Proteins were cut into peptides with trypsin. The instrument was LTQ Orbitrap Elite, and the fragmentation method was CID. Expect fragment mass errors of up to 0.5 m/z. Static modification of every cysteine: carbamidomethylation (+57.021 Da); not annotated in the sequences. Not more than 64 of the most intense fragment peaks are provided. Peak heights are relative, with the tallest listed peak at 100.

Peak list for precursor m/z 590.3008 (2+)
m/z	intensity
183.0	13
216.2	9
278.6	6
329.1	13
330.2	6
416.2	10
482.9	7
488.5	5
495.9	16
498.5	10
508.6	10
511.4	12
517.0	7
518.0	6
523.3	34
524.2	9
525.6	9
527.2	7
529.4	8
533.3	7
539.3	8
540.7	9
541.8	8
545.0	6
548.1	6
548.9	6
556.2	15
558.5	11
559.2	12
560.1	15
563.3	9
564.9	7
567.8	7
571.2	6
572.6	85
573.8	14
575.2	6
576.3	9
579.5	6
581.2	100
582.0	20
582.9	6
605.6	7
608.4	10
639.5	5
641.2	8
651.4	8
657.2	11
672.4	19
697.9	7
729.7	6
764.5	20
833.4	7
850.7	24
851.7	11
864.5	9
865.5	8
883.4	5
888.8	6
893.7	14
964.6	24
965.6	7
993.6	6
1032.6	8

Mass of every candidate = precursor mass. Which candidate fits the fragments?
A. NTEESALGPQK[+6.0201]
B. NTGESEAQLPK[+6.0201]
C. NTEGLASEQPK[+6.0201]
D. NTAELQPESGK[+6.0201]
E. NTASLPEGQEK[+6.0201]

NTAELQPESGK[+6.0201], choice D.

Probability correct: 0.99
Assignments: 523.3 -> y5, 651.4 -> y6, 764.5 -> y7, 964.6 -> y9, 482.9 -> y9++, 533.3 -> y10++, 216.2 -> b2, 416.2 -> b4, 529.4 -> b5, 657.2 -> b6, 883.4 -> b8, 511.4 -> b5-H2O, 639.5 -> b6-H2O, 581.2 -> p-H2O++, 524.2 -> y5 13C, 965.6 -> y9 13C